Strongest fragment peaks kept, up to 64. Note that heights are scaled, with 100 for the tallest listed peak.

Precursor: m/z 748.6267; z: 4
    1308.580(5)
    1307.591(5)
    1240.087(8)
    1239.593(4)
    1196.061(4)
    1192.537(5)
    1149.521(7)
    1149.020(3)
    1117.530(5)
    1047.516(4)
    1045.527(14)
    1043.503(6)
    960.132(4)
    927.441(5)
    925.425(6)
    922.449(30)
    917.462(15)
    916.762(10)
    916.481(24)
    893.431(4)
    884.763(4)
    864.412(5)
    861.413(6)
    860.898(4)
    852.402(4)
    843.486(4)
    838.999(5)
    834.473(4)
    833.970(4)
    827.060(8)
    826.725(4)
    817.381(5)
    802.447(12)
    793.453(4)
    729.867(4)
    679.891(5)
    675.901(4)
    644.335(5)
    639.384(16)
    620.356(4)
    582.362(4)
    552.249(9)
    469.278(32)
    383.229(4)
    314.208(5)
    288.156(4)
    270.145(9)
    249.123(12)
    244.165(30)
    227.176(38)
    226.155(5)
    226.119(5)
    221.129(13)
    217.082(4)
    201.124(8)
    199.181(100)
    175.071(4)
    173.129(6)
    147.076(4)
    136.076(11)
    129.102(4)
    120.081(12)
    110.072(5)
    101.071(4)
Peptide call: IISSLSSAFHVFEDGNKENYGLPQPKN
P(correct): 90%
Lower-ranked matches: -
Modifications: none | Chemical formula: C134H203N35O43 | Theoretical neutral mass: 2990.4774 Da | Mass error: +0.1 ppm | Bond coverage: 11 of 26 | Source protein: Mitotic checkpoint serine/threonine-protein kinase BUB1 (BUB1, O43683) | Position in protein: 519-545 | Protein's organism: Homo sapiens | Precursor neutral mass: 2990.478 Da | Residues whose order the peaks leave open: S7-F9, H10-V11, F12-D14, G15-N16, K17-N19, Y20-N27
Marked peaks: Q immonium (101.071) | H immonium (110.072) | F immonium (120.081) | Y immonium (136.076) | int SS-CO (147.076) | int IS-CO (173.129) | int SS (175.071) | a2 (199.181) | int IS (201.124) | int PQ (226.119) | int PK (226.155) | b2 (227.176) | int ISS-H2O (270.145) | int ISS (288.156) | b3 (314.208) | b4-H2O (383.229) | y11²⁺ (644.335) | y13²⁺ (729.867) | y22³⁺ (826.725) | y22³⁺ iso1 (827.060) | y23³⁺ (864.412) | y24³⁺ (893.431) | y8 (916.481) | y25³⁺ (922.449) | y16²⁺ (925.425) | y26³⁺ (960.132) | y18²⁺ (1043.503) | y21²⁺ (1196.061) | y22²⁺ (1239.593) | y22²⁺ iso1 (1240.087)

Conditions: Organism of origin: Homo sapiens. The sample: strain: Jurkat; extract: K-GG peptide immunoprecipitation; method: SILAC triple labelling (light/medium/heavy), basic reversed-phase fractionation; fraction: basic reversed-phase fraction 5. Precursors were fragmented using HCD.